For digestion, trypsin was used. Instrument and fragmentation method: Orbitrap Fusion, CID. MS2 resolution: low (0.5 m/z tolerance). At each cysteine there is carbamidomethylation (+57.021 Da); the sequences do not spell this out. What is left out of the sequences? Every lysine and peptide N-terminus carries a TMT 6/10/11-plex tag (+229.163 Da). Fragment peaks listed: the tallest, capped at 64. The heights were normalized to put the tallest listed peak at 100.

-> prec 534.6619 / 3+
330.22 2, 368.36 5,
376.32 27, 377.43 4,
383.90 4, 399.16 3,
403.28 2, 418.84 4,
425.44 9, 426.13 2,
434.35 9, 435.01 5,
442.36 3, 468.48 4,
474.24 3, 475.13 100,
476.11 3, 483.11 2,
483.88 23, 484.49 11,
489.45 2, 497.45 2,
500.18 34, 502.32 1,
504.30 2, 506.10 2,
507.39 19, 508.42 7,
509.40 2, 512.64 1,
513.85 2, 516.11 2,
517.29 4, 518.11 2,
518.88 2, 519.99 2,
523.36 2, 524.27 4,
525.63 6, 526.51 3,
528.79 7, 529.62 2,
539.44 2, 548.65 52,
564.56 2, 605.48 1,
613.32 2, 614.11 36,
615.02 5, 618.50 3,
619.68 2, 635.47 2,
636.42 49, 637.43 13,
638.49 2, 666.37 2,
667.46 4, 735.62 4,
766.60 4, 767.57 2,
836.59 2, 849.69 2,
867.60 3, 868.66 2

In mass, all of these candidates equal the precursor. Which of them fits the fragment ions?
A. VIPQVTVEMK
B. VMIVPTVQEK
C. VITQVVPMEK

Answer A: VIPQVTVEMK. Totals of matched b and y ions: 13 for A, 2 for B and 4 for C.

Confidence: confident, 99%
What each peak is: {"376.32": "y1", "507.39": "y2", "636.42": "y3", "735.62": "y4", "418.84": "y5 2+", "468.48": "y6 2+", "442.36": "b2", "667.46": "b4", "766.60": "b5", "383.90": "b5 2+", "867.60": "b6", "434.35": "b6 2+", "483.88": "b7 2+", "548.65": "b8 2+", "614.11": "b9 2+", "618.50": "y3-H2O", "425.44": "b6-H2O 2+", "475.13": "b7-H2O 2+", "377.43": "y1 isotope", "508.42": "y2 isotope", "767.57": "b5 isotope", "868.66": "b6 isotope"}